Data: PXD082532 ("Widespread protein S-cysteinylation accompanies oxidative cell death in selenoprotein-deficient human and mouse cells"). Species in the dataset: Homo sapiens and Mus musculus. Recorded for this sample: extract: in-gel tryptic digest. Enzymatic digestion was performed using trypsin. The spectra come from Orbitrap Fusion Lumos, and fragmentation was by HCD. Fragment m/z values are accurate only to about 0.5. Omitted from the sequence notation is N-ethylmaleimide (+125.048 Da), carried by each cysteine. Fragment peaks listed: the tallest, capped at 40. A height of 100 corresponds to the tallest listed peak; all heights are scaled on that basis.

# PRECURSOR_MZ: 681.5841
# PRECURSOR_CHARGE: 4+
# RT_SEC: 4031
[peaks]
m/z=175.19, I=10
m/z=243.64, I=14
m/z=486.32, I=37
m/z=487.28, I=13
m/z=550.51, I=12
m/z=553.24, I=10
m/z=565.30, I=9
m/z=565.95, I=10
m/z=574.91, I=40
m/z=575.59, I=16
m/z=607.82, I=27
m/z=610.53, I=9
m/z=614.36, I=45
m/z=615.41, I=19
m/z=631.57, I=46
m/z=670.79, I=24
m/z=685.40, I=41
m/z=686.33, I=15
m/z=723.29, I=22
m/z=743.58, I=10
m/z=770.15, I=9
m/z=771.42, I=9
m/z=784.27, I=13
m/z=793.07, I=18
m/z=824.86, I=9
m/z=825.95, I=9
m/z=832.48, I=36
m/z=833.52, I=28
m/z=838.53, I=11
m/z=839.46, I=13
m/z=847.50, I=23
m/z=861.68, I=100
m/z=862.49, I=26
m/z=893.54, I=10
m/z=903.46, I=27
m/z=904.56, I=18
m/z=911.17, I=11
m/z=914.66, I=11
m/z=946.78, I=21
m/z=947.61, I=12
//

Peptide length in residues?
Length: 24 residues.

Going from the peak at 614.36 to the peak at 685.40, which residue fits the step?
Measured gap 71.04 versus residue mass 71.04: a match to alanine (A).

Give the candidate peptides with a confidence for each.
1. CTYRPAM[Oxidation]EGPHTVHVAFAGAPITR | 0.99

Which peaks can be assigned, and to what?
175.19 [y1]; 243.64 [y4 2+]; 486.32 [y4]; 487.28 [y4 isotope]; 574.91 [b14 3+]; 607.82 [b15 3+]; 614.36 [y6]; 615.41 [y6 isotope]; 631.57 [b16 3+]; 670.79 [y13 2+]; 685.40 [y7]; 686.33 [y7 isotope]; 723.29 [b19 3+]; 743.58 [b12 2+]; 793.07 [b13 2+]; 832.48 [y8]; 861.68 [b14 2+]; 903.46 [y9]; 904.56 [y9 isotope]; 911.17 [b15 2+]; 946.78 [b16 2+]

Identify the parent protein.
Filamin-C (FLNC, Q14315, Homo sapiens), residues 438 to 461.